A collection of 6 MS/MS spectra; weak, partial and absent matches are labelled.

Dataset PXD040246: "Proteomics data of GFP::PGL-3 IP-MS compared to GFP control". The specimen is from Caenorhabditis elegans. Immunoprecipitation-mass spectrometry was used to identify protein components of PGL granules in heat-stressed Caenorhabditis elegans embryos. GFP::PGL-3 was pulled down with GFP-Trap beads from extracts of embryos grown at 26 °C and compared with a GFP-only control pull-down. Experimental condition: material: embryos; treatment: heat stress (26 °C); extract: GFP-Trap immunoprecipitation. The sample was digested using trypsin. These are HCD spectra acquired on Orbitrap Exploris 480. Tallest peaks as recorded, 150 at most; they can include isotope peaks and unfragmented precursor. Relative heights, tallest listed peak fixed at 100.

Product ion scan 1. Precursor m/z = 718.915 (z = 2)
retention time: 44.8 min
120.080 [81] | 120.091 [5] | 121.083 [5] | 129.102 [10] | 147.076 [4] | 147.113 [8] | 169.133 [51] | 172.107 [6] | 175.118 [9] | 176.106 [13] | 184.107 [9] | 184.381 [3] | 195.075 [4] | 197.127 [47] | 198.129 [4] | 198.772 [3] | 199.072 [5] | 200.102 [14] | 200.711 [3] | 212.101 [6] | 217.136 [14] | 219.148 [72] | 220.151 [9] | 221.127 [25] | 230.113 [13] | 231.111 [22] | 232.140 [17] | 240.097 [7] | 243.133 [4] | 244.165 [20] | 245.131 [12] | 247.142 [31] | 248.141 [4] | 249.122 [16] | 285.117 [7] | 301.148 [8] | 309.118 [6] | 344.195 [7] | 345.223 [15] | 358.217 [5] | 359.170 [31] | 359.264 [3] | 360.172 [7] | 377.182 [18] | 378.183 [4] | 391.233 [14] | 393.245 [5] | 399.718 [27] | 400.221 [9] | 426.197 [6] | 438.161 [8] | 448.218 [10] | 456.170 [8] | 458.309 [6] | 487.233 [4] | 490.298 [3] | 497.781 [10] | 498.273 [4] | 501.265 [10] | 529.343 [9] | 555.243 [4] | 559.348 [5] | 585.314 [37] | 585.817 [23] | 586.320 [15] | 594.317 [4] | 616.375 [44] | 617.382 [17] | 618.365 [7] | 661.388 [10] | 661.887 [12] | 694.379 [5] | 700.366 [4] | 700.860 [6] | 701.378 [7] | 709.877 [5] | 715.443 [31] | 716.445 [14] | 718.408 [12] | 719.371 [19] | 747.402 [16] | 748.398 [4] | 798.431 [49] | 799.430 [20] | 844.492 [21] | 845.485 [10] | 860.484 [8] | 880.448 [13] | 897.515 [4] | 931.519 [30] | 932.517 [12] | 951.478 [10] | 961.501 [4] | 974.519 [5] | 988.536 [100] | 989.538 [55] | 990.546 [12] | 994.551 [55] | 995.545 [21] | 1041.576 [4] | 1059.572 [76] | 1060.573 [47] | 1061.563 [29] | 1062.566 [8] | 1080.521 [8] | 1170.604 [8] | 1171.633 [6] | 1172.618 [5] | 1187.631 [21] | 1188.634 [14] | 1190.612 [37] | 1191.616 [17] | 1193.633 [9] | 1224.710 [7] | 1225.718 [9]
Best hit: FVPVPVPVTPQEK 80%
Matched peaks:
120.080 → F immonium
219.148 → a2
994.551 → y9
798.431 → y7
247.142 → b2
399.718 → y7^2
799.430 → y7 M+1
501.265 → y4
497.781 → y9^2
129.102 → y1-18
400.221 → y7^2 M+1
220.151 → a2 M+1
147.113 → y1
344.195 → b3
701.378 → y6
393.245 → int. VPVP
121.083 → F immonium M+1
490.298 → int. PVPVP

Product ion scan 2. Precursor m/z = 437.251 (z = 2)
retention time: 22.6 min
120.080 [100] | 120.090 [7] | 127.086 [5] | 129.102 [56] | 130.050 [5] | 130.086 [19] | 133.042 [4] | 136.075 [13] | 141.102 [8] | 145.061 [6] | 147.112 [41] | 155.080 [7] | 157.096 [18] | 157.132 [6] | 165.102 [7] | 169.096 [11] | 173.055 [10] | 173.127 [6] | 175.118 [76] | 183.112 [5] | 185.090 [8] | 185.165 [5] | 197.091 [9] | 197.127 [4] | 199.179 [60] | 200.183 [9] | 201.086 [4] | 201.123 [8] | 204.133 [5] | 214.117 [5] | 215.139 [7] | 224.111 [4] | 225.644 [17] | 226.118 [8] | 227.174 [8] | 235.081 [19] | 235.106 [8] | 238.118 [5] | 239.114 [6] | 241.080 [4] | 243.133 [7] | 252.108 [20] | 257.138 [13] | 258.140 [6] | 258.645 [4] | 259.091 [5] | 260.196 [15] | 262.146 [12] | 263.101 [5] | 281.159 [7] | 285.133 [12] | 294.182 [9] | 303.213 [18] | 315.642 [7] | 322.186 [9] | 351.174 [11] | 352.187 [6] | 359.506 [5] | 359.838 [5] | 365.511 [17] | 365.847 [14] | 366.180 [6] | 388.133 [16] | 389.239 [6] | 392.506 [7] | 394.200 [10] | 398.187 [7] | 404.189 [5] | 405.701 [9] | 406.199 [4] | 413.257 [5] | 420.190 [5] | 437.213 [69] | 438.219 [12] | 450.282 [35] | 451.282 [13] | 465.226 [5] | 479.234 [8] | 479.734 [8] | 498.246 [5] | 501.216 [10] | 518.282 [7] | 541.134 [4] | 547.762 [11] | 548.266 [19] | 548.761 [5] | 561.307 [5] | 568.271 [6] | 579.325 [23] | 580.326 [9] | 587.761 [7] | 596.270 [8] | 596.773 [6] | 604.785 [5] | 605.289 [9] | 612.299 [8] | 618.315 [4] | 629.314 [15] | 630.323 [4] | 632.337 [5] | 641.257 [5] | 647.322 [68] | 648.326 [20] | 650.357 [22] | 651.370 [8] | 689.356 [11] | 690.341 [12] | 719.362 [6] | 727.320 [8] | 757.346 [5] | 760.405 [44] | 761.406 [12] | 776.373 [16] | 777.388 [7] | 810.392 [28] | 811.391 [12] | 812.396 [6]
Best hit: IIEEELK 95%
Explained intensity: 27%
Residues the ladder does not order: none
Matched peaks:
647.322 → y5
199.179 → a2
129.102 → y1-18
760.405 → y6
147.112 → y1
648.326 → y5 M+1
130.086 → y1-17
388.133 → int. EEE
260.196 → y2
629.314 → y5-18
761.406 → y6 M+1
501.216 → int. IEEE
200.183 → a2 M+1
227.174 → b2
518.282 → y4
389.239 → y3
630.323 → y5-18 M+1

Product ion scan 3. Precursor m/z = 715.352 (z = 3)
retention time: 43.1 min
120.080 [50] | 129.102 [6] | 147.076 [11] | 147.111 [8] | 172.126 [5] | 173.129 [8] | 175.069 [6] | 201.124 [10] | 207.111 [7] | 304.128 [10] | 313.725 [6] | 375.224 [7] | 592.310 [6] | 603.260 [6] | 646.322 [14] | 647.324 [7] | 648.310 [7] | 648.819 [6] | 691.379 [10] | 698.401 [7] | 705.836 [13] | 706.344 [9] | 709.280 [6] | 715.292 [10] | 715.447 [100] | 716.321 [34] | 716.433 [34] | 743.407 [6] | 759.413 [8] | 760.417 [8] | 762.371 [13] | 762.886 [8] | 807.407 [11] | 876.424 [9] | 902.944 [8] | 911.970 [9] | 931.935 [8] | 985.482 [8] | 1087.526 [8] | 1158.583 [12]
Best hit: not identified

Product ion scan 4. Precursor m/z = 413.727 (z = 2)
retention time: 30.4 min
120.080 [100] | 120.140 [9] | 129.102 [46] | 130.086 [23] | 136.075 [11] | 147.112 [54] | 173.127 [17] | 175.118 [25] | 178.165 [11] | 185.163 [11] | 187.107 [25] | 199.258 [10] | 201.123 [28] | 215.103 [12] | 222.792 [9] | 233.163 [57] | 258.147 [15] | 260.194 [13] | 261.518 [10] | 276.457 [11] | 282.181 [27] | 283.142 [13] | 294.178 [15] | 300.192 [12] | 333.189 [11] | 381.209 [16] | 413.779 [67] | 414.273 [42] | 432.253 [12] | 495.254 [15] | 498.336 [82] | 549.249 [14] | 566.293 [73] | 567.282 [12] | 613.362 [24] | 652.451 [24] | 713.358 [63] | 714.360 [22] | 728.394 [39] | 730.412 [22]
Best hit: LFANSFK 95%
Explained intensity: 44%
Residues the ladder does not order: none
Matched peaks:
120.080 → F immonium
566.293 → y5
713.358 → y6
233.163 → a2
147.112 → y1
129.102 → y1-18
130.086 → y1-17
714.360 → y6 M+1
381.209 → y3
495.254 → y4
294.178 → y2

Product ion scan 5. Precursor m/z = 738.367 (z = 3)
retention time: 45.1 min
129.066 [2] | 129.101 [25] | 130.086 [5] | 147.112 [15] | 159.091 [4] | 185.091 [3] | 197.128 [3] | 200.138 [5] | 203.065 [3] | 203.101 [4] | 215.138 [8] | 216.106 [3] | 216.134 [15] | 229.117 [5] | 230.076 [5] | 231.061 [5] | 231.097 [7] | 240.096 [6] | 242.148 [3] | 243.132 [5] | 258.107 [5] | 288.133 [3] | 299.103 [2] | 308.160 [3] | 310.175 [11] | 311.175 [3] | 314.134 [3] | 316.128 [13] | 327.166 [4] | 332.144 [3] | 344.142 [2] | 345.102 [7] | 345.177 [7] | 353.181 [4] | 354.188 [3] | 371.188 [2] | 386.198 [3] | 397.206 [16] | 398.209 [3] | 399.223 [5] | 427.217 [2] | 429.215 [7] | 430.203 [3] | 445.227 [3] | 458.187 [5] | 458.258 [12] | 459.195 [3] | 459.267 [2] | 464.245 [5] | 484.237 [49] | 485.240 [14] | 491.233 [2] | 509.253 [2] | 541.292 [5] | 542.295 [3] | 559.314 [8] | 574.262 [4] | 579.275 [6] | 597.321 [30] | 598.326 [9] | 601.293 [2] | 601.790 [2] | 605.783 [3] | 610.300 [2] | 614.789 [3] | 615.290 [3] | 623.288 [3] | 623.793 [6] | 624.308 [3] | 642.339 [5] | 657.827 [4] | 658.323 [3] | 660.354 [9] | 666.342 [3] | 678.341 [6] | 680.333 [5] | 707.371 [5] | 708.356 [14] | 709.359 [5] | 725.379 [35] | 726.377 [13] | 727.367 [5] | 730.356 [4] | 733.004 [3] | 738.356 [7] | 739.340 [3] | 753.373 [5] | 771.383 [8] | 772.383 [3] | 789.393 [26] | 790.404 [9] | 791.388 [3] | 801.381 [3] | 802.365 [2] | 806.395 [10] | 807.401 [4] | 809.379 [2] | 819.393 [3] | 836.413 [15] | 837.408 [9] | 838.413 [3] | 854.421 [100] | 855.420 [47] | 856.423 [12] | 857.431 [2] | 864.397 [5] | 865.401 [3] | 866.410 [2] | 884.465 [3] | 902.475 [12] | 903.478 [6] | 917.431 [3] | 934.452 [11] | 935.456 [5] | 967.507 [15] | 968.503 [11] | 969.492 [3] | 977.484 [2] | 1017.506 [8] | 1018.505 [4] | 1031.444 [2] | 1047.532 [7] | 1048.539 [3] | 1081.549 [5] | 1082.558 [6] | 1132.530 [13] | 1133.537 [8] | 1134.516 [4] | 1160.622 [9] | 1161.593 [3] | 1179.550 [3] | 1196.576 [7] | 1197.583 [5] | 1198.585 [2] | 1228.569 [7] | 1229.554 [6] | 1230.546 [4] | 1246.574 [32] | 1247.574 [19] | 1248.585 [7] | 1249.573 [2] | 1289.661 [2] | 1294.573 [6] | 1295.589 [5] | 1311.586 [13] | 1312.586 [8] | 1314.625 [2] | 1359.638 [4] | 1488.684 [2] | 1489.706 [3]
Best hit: none found

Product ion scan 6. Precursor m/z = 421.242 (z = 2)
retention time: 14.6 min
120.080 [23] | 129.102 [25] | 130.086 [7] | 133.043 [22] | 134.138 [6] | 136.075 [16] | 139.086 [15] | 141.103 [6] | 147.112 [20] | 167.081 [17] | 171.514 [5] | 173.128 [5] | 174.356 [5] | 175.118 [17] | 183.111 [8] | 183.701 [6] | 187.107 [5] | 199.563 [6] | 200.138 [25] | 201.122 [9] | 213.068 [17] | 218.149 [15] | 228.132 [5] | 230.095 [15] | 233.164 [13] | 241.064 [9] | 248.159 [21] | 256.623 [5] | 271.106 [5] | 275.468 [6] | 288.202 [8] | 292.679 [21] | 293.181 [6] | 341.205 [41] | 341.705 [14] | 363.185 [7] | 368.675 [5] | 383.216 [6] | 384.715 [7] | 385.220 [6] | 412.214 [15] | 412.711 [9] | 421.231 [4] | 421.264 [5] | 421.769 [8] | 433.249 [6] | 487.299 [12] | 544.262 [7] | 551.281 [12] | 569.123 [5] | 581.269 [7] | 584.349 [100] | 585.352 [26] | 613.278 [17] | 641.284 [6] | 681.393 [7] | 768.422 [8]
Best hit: no confident match